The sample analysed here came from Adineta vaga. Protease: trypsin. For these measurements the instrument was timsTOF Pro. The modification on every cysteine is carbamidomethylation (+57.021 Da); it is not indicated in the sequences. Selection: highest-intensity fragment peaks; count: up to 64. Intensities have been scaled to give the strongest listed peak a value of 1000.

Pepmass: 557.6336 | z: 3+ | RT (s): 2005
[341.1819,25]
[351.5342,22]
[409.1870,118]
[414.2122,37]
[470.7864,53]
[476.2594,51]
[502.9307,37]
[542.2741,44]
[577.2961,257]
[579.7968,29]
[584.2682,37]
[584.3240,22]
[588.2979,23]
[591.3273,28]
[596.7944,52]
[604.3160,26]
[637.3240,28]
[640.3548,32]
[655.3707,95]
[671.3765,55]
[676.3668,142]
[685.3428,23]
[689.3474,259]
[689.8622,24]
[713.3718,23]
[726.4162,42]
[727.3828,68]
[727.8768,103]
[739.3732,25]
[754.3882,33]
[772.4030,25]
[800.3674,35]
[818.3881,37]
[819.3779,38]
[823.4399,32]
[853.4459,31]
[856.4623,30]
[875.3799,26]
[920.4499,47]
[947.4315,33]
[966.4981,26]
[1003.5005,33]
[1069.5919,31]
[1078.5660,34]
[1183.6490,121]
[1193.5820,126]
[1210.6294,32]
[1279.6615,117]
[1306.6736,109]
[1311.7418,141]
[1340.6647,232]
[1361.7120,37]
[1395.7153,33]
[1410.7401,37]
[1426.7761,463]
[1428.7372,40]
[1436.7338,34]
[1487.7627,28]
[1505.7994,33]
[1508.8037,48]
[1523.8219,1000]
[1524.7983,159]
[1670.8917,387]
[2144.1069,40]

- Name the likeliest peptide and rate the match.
  * FPDKNELRPENLAK (very strong)

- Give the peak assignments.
  y6 671.3765, y8^2 470.7864, y9 1069.5919, y10 1183.6490, y11 1311.7418, y12 1426.7761, y12^3 476.2594, y13 1523.8219, b11 1340.6647, b12^2 727.3828, b13 1524.7983, y13-H2O 1505.7994, b12-NH3 1436.7338, b13-NH3^2 754.3882, parent 1670.8917, int. PDK 341.1819, int. PDKNE 584.2682